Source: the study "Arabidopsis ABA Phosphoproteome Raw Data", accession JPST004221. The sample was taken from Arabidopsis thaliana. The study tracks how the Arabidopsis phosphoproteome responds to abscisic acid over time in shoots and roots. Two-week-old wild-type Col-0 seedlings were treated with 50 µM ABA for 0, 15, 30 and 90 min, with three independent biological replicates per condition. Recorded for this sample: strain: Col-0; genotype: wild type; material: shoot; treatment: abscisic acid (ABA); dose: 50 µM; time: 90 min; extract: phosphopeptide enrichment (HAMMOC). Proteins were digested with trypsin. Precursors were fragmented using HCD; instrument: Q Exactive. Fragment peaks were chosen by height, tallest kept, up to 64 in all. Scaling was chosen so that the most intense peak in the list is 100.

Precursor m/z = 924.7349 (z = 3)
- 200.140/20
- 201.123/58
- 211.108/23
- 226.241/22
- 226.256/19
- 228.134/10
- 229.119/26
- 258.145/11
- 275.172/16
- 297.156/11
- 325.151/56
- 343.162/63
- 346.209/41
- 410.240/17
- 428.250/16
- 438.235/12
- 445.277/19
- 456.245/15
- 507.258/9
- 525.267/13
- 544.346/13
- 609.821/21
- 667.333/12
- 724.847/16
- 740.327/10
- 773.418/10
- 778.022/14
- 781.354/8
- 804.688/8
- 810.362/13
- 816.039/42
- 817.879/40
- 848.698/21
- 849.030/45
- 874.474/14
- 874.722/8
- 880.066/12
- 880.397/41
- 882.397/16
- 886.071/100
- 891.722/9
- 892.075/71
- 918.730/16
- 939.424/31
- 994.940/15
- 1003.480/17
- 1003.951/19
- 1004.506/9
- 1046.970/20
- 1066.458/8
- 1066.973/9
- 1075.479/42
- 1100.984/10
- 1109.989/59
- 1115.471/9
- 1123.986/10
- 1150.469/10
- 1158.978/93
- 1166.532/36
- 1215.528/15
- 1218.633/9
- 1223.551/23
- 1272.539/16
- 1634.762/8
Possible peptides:
* EVNIS[Phospho]GSQNEGEDDSKETNDVVAQK - low, 55%
* EVNISGS[Phospho]QNEGEDDSKETNDVVAQK - low, 40%
Neutral mass: 2771.183 Da
What each peak is (first sequence): y(2) at 275.172; y(3) at 346.209; y(4) at 445.277; y(5) at 544.346; y(7) at 773.418; y(11) at 1218.633; y(11)^2 at 609.821; y(12)^2 at 667.333; y(13)^2 at 724.847; y(15) at 1634.762; y(15)^2 at 817.879; y(16)^2 at 882.397; y(17)^2 at 939.424; y(19)^2 at 1046.970; y(20)^2 at 1075.479; y(21)^2 at 1158.978; y(22)^2 at 1215.528; y(23)^2 at 1272.539; y(23)^3 at 848.698; b(2) at 229.119; b(3) at 343.162; b(4) at 456.245; y(2)-NH3 at 258.145; y(4)-NH3 at 428.250; y(18)-NH3^2 at 994.940; y(20)-NH3^2 at 1066.973; y(21)-H3PO4^2 at 1109.989; y(21)-NH3^2 at 1150.469; y(22)-H3PO4^2 at 1166.532; y(23)-H3PO4^2 at 1223.551; b(2)-H2O at 211.108; b(3)-H2O at 325.151; b(4)-H2O at 438.235; b(5)-H3PO4 at 525.267; b(21)-H3PO4^2 at 1115.471; a(2) at 201.123; parent-H3PO4^3 at 892.075; parent-H2O^3 at 918.730; int NI-CO at 200.140; int NI at 228.134; y(23)^3+i at 849.030